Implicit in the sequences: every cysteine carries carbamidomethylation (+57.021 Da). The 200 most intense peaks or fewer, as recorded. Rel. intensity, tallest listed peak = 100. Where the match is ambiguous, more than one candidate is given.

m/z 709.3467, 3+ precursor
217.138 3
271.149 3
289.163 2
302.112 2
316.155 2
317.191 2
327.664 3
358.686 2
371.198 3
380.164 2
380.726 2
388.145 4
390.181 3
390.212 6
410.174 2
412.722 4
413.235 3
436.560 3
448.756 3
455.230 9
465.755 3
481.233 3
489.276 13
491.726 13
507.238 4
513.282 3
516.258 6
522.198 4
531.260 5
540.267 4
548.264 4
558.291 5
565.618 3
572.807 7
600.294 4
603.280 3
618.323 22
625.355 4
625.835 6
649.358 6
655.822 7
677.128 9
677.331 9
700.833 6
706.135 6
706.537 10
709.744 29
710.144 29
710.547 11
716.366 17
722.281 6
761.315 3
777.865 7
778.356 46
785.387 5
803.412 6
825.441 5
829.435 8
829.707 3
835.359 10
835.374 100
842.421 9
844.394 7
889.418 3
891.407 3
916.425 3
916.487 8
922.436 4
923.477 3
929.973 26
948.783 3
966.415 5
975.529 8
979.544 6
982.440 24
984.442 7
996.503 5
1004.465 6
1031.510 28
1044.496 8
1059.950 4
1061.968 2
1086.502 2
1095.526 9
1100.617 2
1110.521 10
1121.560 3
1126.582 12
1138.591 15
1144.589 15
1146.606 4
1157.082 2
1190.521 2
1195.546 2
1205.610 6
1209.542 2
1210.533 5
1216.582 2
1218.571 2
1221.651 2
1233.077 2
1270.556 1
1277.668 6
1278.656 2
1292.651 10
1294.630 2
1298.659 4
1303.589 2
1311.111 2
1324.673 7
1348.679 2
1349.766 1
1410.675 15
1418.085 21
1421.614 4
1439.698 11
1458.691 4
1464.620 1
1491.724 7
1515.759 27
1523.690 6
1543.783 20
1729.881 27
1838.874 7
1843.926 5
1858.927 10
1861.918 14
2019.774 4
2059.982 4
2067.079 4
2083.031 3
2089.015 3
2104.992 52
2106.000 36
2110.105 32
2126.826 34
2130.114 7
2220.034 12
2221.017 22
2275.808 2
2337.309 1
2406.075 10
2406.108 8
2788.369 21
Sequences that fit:
#1 LDCLK[hydroxyisobutyryl]SLDLFGCEVTNR [85%]
#2 something else [15%]
Calculated mass: 2125.0184 Da | Precursor error: -0.0 ppm | Bonds covered: 11 of 16 | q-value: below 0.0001 | Protein: Acidic leucine-rich nuclear phosphoprotein 32 family member B (Anp32b, Q9EST5) | Location: 112-128 | Order not fixed by the main ion series: L1-K5, N16-R17
Peak labels: y2 at 289.16; y3 at 390.21; y4 at 489.28; y5 at 618.32; y6 at 778.36; y7 at 835.37; y8 at 982.44; y8++ at 491.73; y9 at 1095.53; y9++ at 548.26; y10 at 1210.53; y12 at 1410.68; b5 at 716.37; b5++ at 358.69; b6 at 803.41; b7 at 916.49; b8 at 1031.51; b8++ at 516.26; b9 at 1144.59; b9++ at 572.81; b11 at 1348.68; y6-NH3 at 761.32; b6-H2O at 785.39; b9-H2O at 1126.58; internal DCLK[hydroxyisobutyryl] at 603.28

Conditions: Sample species: Mus musculus. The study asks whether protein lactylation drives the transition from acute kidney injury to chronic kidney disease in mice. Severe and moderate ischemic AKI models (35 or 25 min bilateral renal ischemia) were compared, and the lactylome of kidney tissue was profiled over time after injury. The protease here was trypsin. The instrument used was timsTOF Pro. Multiply charged fragments may be listed at their singly charged m/z, since the data were charge-deconvoluted.